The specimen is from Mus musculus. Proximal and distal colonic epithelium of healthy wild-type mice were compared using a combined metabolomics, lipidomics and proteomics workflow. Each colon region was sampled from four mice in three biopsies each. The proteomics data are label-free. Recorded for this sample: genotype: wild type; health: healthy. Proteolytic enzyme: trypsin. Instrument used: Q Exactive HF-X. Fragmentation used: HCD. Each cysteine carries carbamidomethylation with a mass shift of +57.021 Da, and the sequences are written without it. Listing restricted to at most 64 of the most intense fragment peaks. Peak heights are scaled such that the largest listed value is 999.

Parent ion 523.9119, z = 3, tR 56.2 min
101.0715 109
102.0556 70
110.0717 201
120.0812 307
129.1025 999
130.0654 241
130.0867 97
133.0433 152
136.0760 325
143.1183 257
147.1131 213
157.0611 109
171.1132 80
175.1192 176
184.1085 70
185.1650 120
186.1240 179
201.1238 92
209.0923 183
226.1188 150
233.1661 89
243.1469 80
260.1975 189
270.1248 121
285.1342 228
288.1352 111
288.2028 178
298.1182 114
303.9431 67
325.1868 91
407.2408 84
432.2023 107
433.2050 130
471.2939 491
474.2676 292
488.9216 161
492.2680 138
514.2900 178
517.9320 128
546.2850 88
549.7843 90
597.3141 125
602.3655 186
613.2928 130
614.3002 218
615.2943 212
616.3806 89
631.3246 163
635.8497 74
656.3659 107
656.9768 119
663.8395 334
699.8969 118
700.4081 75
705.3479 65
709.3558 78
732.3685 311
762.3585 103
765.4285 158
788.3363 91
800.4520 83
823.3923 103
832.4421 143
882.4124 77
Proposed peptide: CSEEIKNYIEER
Assignment confidence: fairly confident
Modifications: only the fixed ones
Calculated mass: 1568.7141 Da
Precursor error: -0.1 ppm
Intensity explained: 13%
Cleavages seen: 7 of 11
Protein's organism: Mus musculus
Measured neutral mass: 1568.714 Da
Assignments: 102.06 (Imm-E) | 133.04 (a1) | 136.08 (Imm-Y) | 175.12 (y1) | 433.21 (y3) | 546.29 (y4) | 597.31 (y9++) | 705.35 (y11++) | 709.36 (y5) | 823.39 (y6)